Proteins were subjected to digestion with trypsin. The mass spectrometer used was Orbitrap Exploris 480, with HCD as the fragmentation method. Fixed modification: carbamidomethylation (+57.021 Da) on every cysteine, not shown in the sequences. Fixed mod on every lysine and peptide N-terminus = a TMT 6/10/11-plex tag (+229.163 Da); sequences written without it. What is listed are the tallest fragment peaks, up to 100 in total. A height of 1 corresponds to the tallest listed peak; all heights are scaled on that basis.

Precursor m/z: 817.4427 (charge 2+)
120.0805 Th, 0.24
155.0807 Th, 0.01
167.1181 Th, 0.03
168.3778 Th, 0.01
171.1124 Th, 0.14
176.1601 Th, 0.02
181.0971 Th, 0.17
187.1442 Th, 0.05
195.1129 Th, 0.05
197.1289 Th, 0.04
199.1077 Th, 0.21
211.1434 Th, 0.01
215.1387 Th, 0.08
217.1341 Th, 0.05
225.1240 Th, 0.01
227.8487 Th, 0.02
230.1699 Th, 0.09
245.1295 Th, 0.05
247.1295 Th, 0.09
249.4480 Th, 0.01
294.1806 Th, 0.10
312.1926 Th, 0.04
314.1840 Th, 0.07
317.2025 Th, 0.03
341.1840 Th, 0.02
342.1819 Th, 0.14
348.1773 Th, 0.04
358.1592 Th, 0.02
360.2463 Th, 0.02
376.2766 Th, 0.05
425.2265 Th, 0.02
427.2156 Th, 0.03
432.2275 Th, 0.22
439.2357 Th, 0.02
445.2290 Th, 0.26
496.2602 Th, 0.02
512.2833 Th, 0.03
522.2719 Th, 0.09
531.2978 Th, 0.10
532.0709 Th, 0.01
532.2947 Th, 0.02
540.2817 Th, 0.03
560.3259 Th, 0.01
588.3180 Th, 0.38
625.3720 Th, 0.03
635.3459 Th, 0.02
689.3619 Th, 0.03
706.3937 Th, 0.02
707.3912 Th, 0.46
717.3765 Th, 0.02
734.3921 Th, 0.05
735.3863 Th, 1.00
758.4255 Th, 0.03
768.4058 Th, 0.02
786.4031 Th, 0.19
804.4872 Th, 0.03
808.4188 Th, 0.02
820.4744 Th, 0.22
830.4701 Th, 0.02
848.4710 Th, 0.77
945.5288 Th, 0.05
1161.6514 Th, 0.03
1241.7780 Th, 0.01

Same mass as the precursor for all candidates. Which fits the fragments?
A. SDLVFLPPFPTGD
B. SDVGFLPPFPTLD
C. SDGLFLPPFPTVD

B
Matched b and y ions per candidate: 2 for A, 11 for B and 2 for C.

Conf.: good
Fragment matches:
247.1295: y2 +LD
348.1773: y3 +T
445.2290: y4 +P
786.4031: y7 +PPF
317.2025: b1 +S
432.2275: b2 +D
531.2978: b3 +V
588.3180: b4 +G
735.3863: b5 +F
848.4710: b6 +L
945.5288: b7 +P
427.2156: y4-H2O
717.3765: b5-H2O
830.4701: b6-H2O
560.3259: a4
707.3912: a5
820.4744: a6
167.1181: int(PP-CO)
171.1124: int(PT-CO)
181.0971: int(PT-H2O)
187.1442: int(TL-CO)
195.1129: int(PP)
197.1289: int(TL-H2O)
199.1077: int(PT)
211.1434: int(LP)
215.1387: int(TL)
217.1341: int(PF-CO)
245.1295: int(PF)
294.1806: int(PTL-H2O)
312.1926: int(PTL)
342.1819: int(PPF)
439.2357: int(PPFP)
540.2817: int(PPFPT)
120.0805: imm(F)
230.1699: whole tag